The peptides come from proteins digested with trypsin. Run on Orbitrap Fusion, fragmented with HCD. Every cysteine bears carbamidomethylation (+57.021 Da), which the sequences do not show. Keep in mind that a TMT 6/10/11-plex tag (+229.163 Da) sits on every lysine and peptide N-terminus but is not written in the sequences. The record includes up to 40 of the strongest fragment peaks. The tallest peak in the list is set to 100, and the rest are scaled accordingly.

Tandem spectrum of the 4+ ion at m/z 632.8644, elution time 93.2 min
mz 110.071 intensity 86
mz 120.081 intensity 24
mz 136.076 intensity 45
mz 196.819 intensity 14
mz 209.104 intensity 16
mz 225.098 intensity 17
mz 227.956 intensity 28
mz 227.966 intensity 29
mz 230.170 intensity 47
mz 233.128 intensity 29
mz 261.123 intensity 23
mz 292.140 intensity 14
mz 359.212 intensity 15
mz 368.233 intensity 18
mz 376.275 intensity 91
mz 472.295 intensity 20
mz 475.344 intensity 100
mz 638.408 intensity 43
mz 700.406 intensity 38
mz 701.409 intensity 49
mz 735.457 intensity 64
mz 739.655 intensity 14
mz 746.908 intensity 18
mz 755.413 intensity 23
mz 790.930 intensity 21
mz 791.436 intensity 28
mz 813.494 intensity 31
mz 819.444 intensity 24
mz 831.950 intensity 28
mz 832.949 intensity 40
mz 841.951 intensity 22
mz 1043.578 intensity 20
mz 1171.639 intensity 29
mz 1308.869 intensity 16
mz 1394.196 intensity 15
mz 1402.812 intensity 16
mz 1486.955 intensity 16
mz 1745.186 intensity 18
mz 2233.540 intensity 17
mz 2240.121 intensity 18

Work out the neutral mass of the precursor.
With 1.00728 as the proton mass, (m/z − 1.00728) × 4 = 2527.428 Da.

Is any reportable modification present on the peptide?
No modifications to list.

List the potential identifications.
EIVELTEQISHATIPYVK
Confidence in the match: 99%
Other candidates: none

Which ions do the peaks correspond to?
110.071 -> Imm-H; 136.076 -> Imm-Y; 209.104 -> internal HA; 225.098 -> internal SH; 230.170 -> intact tag; 233.128 -> internal PY-CO; 261.123 -> internal PY; 359.212 -> b1; 368.233 -> y4++; 376.275 -> y1; 472.295 -> b2; 475.344 -> y2; 638.408 -> y3; 700.406 -> b4; 735.457 -> y4; 813.494 -> b5; 831.950 -> b13-H2O++; 1043.578 -> b7; 1171.639 -> b8